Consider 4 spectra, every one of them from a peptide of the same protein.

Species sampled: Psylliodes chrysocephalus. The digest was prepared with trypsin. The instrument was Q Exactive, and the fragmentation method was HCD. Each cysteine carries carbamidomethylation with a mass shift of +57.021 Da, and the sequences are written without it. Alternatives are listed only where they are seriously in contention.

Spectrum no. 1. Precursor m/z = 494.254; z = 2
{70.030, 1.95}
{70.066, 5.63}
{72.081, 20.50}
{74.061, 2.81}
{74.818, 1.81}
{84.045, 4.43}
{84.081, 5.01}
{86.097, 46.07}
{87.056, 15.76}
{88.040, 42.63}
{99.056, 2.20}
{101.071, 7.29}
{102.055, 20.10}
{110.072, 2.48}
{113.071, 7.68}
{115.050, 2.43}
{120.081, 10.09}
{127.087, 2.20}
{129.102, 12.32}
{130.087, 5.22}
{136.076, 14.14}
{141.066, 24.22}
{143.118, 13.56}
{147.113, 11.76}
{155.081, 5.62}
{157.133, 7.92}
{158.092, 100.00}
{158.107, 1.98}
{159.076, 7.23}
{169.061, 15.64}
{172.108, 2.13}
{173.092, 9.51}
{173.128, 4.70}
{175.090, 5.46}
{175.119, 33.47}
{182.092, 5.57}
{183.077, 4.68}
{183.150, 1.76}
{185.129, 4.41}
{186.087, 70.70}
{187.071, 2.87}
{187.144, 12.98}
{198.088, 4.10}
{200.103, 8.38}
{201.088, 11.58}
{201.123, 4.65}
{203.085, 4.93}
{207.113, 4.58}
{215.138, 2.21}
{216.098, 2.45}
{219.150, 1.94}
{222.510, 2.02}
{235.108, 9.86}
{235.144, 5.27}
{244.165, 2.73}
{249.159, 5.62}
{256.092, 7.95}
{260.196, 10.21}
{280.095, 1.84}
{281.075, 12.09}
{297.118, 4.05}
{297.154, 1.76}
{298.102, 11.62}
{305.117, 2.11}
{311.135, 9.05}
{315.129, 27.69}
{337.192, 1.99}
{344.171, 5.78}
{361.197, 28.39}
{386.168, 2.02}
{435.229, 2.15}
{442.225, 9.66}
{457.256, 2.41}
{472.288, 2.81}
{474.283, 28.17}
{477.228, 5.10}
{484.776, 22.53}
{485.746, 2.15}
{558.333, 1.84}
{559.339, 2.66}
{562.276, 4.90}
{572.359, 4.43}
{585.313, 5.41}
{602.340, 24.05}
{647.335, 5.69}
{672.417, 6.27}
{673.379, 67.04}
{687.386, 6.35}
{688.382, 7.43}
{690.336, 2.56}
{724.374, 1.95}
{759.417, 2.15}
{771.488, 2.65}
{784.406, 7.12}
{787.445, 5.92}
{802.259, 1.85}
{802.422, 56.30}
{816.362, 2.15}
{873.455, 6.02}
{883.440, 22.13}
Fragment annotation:
y1 175.12
y2 361.20
y3 474.28
y4 602.34
y5 673.38
y5 2+ 337.19
y6 802.42
y7 873.46
b2 186.09
b3 315.13
b4 386.17
y2-NH3 344.17
y3-NH3 457.26
y4-NH3 585.31
y6-H2O 784.41
b2-NH3 169.06
b3-H2O 297.12
b3-NH3 298.10
a1 87.06
a2 158.09
parent-NH3 2+ 485.75
internal-AQ-CO 172.11
internal-AE-CO 173.09
internal-AE-H2O 183.08
internal-AQ 200.10
internal-AE 201.09
imm(E-H2O) 84.05
imm(L/I) 86.10
imm(Q) 101.07
imm(E) 102.06
Hits:
- NAEAQLWR | 0.99

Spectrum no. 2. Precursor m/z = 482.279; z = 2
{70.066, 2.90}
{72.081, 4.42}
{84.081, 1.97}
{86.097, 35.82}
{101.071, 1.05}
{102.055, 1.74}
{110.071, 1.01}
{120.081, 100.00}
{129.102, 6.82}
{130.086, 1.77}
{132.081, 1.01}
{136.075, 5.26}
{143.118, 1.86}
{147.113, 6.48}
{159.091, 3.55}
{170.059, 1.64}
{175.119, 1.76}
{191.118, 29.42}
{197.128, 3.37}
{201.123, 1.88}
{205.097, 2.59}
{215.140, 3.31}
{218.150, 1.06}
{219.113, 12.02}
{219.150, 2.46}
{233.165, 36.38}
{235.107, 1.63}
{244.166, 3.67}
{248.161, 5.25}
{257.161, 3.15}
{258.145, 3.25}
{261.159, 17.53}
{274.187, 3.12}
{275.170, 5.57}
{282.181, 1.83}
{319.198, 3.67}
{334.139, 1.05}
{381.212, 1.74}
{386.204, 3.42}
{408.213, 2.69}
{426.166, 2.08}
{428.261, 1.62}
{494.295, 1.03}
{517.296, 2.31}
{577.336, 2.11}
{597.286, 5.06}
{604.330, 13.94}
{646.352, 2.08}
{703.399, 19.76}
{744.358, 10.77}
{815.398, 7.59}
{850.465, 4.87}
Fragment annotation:
y1 147.11
y2 275.17
y4 517.30
y5 604.33
y6 703.40
y7 850.47
b2 261.16
y1-H2O 129.10
y1-NH3 130.09
y2-H2O 257.16
y2-NH3 258.15
y3-H2O 386.20
a2 233.17
internal-SL 201.12
imm(V) 72.08
imm(K-NH3) 84.08
imm(L/I) 86.10
imm(Q) 101.07
imm(E) 102.06
imm(F) 120.08
Hits:
- LFVSLEQK | 0.99

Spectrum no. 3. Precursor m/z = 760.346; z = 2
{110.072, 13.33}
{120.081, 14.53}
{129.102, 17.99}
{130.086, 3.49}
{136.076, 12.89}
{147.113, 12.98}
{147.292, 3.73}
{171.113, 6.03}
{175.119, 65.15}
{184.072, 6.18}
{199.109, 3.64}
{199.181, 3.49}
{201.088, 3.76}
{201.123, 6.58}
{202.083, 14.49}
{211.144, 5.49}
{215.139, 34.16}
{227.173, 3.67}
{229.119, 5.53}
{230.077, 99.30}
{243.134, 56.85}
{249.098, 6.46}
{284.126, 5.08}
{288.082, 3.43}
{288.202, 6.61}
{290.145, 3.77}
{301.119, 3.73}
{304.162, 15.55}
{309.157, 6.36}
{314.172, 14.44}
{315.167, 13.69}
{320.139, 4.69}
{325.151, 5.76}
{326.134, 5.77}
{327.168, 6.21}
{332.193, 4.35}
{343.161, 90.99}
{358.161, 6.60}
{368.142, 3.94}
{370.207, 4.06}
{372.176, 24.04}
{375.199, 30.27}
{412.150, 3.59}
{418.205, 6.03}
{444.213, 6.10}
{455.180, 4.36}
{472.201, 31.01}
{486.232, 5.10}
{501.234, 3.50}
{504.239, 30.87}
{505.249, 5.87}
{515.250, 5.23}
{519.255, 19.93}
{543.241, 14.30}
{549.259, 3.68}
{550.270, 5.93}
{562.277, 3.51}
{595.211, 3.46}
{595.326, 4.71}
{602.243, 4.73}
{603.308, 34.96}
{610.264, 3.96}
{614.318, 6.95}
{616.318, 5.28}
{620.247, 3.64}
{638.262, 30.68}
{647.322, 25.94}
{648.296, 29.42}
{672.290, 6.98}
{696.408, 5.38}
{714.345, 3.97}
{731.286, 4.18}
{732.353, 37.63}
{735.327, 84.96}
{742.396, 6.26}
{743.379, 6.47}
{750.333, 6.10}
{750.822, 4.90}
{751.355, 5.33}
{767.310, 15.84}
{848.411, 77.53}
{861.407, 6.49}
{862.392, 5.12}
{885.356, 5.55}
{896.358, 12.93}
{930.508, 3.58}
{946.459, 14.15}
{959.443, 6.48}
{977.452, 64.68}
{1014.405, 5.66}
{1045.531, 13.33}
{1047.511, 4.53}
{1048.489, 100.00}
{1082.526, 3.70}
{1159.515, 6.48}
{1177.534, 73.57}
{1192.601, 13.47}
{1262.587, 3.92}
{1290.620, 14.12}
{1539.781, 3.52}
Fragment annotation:
y1 175.12
y2 290.15
y3 418.21
y4 519.26
y5 648.30
y6 735.33
y7 848.41
y8 977.45
y9 1048.49
y10 1177.53
y11 1290.62
b2 230.08
b3 343.16
b4 472.20
b5 543.24
b6 672.29
y8-H2O 959.44
y10-H2O 1159.52
b3-H2O 325.15
b3-NH3 326.13
b4-NH3 455.18
a2 202.08
a3 315.17
a5 515.25
internal-EA 201.09
internal-LS 201.12
internal-LE-CO 215.14
internal-DL 229.12
internal-LE 243.13
internal-LEA 314.17
internal-DLE 358.16
Hits:
- NDLEAQ(+0.98)LSETQDR | 0.99

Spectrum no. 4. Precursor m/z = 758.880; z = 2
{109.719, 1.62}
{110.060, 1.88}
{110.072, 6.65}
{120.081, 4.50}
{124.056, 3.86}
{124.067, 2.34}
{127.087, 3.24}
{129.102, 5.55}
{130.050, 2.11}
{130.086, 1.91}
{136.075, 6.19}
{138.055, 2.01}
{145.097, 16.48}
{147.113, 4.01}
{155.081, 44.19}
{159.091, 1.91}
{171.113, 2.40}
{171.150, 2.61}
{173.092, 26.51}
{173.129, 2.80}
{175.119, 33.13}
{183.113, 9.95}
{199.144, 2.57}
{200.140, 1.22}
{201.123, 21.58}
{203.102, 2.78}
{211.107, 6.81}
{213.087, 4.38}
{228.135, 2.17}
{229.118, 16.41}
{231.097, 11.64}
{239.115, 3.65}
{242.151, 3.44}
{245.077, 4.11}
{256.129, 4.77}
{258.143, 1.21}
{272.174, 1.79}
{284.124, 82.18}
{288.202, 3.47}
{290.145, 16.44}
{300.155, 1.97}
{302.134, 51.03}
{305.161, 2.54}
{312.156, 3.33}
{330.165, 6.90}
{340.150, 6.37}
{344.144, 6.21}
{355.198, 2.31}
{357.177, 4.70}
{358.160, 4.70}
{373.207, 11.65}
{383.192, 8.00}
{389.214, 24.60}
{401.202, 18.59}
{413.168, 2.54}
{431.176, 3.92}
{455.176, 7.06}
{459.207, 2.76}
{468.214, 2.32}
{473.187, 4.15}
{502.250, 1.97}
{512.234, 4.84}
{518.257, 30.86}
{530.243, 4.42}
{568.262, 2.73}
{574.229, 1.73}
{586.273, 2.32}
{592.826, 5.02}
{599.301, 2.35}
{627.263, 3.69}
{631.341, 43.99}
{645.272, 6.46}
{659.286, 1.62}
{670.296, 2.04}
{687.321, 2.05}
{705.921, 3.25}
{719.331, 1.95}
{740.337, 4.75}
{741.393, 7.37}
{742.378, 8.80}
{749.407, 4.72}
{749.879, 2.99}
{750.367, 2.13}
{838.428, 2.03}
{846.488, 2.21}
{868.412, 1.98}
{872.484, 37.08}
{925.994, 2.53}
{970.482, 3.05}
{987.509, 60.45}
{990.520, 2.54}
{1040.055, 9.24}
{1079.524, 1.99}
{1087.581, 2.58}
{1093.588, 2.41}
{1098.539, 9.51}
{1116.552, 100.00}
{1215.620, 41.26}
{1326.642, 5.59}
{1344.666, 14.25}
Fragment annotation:
y1 175.12
y2 290.15
y3 389.21
y4 518.26
y5 631.34
y7 872.48
y8 987.51
y9 1116.55
y10 1215.62
y11 1344.67
b2 173.09
b3 302.13
b4 401.20
b5 530.24
b6 645.27
y6-H2O 741.39
y6-NH3 742.38
y8-NH3 970.48
y9-H2O 1098.54
y11-H2O 1326.64
b2-H2O 155.08
b3-H2O 284.12
b4-H2O 383.19
b5-H2O 512.23
b6-H2O 627.26
b8-H2O 868.41
a2 145.10
a4 373.21
a5 502.25
parent-H2O 2+ 749.88
parent-NH3 2+ 750.37
internal-EV-CO 201.12
internal-TE-CO 203.10
internal-EV-H2O 211.11
internal-TE-H2O 213.09
internal-EV 229.12
internal-TE 231.10
internal-LQ 242.15
internal-ED 245.08
internal-TEV-H2O 312.16
internal-TEV 330.17
internal-EVE-H2O 340.15
internal-VED 344.14
internal-DLQ 357.18
internal-EVE 358.16
internal-TEVE 459.21
internal-EVED 473.19
Hits:
- ATEVEDLQLEVDR | 0.99

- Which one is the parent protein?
  Myosin heavy chain, muscle (PSYICH_LOCUS1747, A0A9P0CBR1).